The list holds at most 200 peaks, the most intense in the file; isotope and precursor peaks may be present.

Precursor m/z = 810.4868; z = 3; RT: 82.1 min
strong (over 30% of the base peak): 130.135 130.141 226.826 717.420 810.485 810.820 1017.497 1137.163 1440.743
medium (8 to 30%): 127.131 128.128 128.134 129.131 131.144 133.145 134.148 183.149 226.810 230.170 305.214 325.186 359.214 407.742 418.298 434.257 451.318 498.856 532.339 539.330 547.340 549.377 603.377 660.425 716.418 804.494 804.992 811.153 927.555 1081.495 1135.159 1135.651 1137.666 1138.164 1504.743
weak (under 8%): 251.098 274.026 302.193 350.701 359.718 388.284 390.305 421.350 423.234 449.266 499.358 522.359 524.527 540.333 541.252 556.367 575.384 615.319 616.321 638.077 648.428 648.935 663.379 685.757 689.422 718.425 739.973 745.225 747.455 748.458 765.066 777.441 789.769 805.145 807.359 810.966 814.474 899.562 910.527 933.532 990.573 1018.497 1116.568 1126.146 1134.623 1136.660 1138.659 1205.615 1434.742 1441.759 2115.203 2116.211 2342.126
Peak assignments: 810.820 parent+++ isotope; 810.485 parent+++; 130.135 reporter; 130.141 reporter; 129.131 reporter; 133.145 reporter; 127.131 reporter; 811.153 parent+++ 2nd isotope; 128.134 reporter; 128.128 reporter; 131.144 reporter; 451.318 y1; 134.148 reporter; 660.425 b3; 434.257 b1; 498.856 y3++; 547.340 b2; 305.214 tag ion; 648.428 y6++; 499.358 y3++ isotope; 648.935 y6++ isotope; 747.455 b4; 933.532 b12++; 556.367 y4++
Leading candidate: [TMTpro]-ELLSNASDAIDK[TMTpro]LK[TMTpro]
Confidence in the match: highly likely
Mods: a TMTpro tag on the N-terminus, a TMTpro tag on K12 and a TMTpro tag on K14; Calculated monoisotopic mass: 2428.4359 Da; Share of listed intensity explained: 37%; Bonds covered: 9 of 13; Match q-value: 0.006; Order not fixed by the main ion series: N5-D8, A9-I10
Further peaks fit a co-eluting peptide: [TMTpro]-LNANPIPVQVPIGM[Oxidation]EDTFR [z=3] - 423.234 y3; 532.339 b2; 603.377 b3; 717.420 b4; 814.474 b5; 927.555 b6; 1081.495 y9; 1504.743 y13

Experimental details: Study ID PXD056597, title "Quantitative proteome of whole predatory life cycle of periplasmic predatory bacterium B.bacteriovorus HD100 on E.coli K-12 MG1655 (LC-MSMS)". Species sampled: Bdellovibrio bacteriovorus HD100. Recorded for this sample: strain: HD100 and K-12 MG1655; material: cell pellet; genotype: wild type; medium: Ca/HEPES buffer. The peptides come from proteins digested with trypsin. Instrument used: Orbitrap Fusion Lumos.